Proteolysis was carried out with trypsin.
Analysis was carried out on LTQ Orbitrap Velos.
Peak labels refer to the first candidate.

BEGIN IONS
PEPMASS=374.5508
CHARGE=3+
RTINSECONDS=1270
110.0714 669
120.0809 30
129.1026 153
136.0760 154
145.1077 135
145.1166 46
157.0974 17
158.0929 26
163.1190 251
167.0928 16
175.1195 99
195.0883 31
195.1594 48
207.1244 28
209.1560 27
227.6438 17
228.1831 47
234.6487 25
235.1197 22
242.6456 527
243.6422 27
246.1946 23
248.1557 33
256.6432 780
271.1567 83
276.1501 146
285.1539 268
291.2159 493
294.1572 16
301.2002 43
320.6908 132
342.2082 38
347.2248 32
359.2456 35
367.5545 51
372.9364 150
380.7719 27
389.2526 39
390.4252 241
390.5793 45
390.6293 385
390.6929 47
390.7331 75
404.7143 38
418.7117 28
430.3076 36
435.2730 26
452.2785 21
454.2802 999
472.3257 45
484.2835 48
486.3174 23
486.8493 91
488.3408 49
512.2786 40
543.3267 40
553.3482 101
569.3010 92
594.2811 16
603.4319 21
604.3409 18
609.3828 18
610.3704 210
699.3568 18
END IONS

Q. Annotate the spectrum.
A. 110.0714 (H immonium), 129.1026 (int. GV-28), 136.0760 (Y immonium), 145.1077 (tag ion), 157.0974 (int. GV), 167.0928 (int. HG-28), 195.0883 (int. HG), 227.6438 (y2^2), 248.1557 (a1), 256.6432 (b3^2), 276.1501 (b1), 285.1539 (b4^2), 291.2159 (y1), 294.1572 (int. VHG), 347.2248 (a2), 454.2802 (y2), 484.2835 (a3), 512.2786 (b3), 553.3482 (y3), 569.3010 (b4), 610.3704 (y4)

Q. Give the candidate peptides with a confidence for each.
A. (itraq4)-MVHGVYK(itraq4) (fairly high)

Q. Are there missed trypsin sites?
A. None present.

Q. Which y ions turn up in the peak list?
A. y1, y2, y3 and y4.

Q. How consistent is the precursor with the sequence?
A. Theoretical m/z 374.5508; mass error -0.1 ppm.

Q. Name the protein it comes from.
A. NADH dehydrogenase [ubiquinone] 1 beta subcomplex subunit 6 (NDUFB6, O95139), residues 60 to 66.